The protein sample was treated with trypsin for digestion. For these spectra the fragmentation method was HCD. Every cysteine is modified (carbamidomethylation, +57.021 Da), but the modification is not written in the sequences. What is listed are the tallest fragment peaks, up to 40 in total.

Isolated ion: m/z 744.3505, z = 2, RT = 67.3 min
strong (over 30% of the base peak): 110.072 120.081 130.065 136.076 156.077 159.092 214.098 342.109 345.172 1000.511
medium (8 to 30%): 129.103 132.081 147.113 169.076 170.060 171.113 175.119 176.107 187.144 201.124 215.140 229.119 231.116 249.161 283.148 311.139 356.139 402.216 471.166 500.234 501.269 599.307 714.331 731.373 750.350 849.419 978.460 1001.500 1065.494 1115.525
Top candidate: WWDPTATEVFVH
Confidence in the match: highly likely
Elemental formula: C72H94N16O19; Precursor error: -1.1 ppm; Share of listed intensity explained: 37%; Bond coverage: 4 of 11; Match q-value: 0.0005; Neutral mass: 1486.686 Da; Termini: one end was not made by the enzyme; Order not fixed by the main ion series: W1-D3, P4-A6, T7-V9, F10-V11
Annotated peaks: 110.07 (Imm-H), 120.08 (Imm-F), 156.08 (y1), 159.09 (Imm-W), 345.17 (a2), 402.22 (y3), 500.23 (int PTATE), 599.31 (int PTATEV), 731.37 (y6), 1000.51 (y9)